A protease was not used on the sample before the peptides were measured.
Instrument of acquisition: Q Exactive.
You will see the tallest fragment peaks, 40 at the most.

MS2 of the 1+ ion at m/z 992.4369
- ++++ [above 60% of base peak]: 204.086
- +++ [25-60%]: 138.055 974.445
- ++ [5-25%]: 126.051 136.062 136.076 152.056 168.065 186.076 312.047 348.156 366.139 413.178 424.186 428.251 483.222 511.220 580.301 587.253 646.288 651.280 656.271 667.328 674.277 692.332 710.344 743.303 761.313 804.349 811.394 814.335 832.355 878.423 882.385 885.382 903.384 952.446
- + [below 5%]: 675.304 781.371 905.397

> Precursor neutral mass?
It is 991.430 Da, since (m/z − 1.00728) × 1 gives that value.

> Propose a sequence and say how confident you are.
{"SPYYYSAAA": 0.99}

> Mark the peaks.
* 674.277 = b(5)
* 903.384 = b(8)
* 511.220 = b(4)
* 814.335 = b(7)-H2O
* 832.355 = b(7)
* 348.156 = b(3)
* 885.382 = b(8)-H2O
* 646.288 = a(5)
* 656.271 = b(5)-H2O
* 761.313 = b(6)
* 424.186 = PYY internal
* 587.253 = PYYY internal
* 483.222 = a(4)
* 136.076 = Y immonium
* 743.303 = b(6)-H2O
* 905.397 = y(8)

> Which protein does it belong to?
Paired box protein Pax-5 (PAX5, Q02548), residues 368 to 376.